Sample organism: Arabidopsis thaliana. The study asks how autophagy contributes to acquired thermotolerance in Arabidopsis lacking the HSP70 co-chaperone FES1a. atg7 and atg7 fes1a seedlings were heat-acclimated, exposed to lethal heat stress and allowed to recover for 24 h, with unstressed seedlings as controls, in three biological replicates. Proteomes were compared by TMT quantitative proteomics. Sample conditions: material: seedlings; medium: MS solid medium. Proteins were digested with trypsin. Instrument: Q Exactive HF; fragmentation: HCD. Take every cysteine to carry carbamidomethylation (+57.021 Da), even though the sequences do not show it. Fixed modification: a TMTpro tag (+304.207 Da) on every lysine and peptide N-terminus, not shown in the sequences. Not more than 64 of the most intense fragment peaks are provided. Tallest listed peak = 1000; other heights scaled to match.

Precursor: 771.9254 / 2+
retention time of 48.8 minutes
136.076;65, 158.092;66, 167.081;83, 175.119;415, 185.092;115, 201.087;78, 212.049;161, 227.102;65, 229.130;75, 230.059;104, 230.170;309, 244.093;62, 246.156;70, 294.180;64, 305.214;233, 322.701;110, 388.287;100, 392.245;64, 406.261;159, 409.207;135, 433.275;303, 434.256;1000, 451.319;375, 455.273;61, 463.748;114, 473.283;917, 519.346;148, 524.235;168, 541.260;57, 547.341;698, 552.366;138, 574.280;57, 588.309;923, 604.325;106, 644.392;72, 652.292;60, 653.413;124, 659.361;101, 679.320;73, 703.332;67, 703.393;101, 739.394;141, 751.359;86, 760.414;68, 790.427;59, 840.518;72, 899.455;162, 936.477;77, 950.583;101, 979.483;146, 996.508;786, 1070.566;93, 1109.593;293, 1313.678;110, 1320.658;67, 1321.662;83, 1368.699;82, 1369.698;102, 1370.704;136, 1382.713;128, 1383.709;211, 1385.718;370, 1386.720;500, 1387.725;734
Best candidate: ELPPVDDQVAR - 99%
PTMs: only the fixed ones | Precursor error: -0.8 ppm | Backbone bonds with an ion: 8 of 10 | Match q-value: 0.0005 | Measured neutral mass: 1541.836 Da | Residues the ladder does not order: P4-V5, Q8-V9
Assigned peaks:
158.092	y1-NH3
175.119	y1
229.130	y2-NH3
244.093	internal-DQ
246.156	y2
294.180	internal-PPV
305.214	whole tag
406.261	a1
409.207	internal-PPVD
434.256	b1
455.273	y4-H2O
473.283	y4
519.346	a2
524.235	internal-PPVDD
547.341	b2
588.309	y5
644.392	b3
652.292	internal-PPVDDQ
703.332	y6
840.518	b5
899.455	y8
979.483	y9-NH3
996.508	y9
1070.566	b7
1109.593	y10